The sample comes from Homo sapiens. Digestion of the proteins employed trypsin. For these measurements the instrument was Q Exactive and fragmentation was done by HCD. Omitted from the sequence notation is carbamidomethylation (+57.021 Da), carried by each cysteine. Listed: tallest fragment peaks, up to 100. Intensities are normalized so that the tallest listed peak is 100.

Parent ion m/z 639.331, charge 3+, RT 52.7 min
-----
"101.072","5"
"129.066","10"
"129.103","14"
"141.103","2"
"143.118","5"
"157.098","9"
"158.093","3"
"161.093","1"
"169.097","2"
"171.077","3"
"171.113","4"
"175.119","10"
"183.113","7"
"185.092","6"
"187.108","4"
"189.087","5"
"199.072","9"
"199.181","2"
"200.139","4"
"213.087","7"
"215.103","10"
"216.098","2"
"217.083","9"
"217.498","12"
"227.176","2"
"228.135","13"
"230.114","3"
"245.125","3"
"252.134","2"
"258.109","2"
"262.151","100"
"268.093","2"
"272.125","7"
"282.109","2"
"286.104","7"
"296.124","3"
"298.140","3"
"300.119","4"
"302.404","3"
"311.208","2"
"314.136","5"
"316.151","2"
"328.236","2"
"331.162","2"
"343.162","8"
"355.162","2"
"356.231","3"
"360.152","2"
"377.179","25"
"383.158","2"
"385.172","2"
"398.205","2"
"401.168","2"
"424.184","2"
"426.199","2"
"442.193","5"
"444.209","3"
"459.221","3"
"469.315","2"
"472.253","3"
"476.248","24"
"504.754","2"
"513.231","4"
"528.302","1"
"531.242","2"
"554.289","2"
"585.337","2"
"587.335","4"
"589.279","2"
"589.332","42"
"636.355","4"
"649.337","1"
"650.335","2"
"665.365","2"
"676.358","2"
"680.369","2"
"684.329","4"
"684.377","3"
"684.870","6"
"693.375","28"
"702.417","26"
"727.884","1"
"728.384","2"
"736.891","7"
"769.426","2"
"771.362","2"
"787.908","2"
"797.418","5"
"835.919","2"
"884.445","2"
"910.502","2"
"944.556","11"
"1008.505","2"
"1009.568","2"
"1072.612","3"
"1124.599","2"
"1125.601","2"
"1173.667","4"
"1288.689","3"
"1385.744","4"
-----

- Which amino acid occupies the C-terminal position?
  Arginine, symbol R.

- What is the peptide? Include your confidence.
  {"AGVDTSPDTQK(gg)ILVDSR": 0.99}

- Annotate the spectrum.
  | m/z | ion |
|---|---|
| 175.119 | y1 |
| 262.151 | y2 |
| 377.179 | y3 |
| 476.248 | y4 |
| 589.332 | y5 |
| 702.417 | y6 |
| 944.556 | y7 |
| 1072.612 | y8 |
| 1173.667 | y9 |
| 587.335 | y9++ |
| 1288.689 | y10 |
| 1385.744 | y11 |
| 693.375 | y11++ |
| 736.891 | y12++ |
| 129.066 | b2 |
| 228.135 | b3 |
| 343.162 | b4 |
| 444.209 | b5 |
| 531.242 | b6 |
| 158.093 | y1-NH3 |
| 245.125 | y2-NH3 |
| 360.152 | y3-NH3 |
| 459.221 | y4-NH3 |
| 230.114 | y4-NH3++ |
| 528.302 | y8-NH3++ |
| 727.884 | y12-H2O++ |
| 728.384 | y12-NH3++ |
| 835.919 | y14-H2O++ |
| 426.199 | b5-H2O |
| 513.231 | b6-H2O |
| 101.072 | a2 |
| 200.139 | a3 |
| 129.103 | internal GV-CO |
| 157.098 | internal GV |
| 161.093 | internal TS-CO |
| 171.077 | internal TS-H2O |
| 185.092 | internal SP |
| 187.108 | internal VD-CO |
| 189.087 | internal TS |
| 199.072 | internal DT-H2O |
| 199.181 | internal IL-CO |
| 213.087 | internal PD |
| 215.103 | internal VD |
| 217.083 | internal DT |
| 227.176 | internal IL |
| 272.125 | internal GVD |
| 282.109 | internal SPD-H2O |
| 296.124 | internal PDT-H2O |
| 298.140 | internal VDT-H2O |
| 300.119 | internal SPD |
| 314.136 | internal PDT |
| 316.151 | internal VDT |
| 328.236 | internal K(gg)I-CO |
| 356.231 | internal K(gg)I |
| 401.168 | internal DTSP |
| 442.193 | internal PDTQ |
| 469.315 | internal K(gg)IL |
| 472.253 | internal TQK(gg) |
| 585.337 | internal TQK(gg)I |
| 684.329 | internal PDTQK(gg) |
| 797.418 | internal PDTQK(gg)I |

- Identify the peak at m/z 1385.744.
  It is y11 at m/z 1385.744: the last 11 residues (PDTQKILVDSR), charge 1+.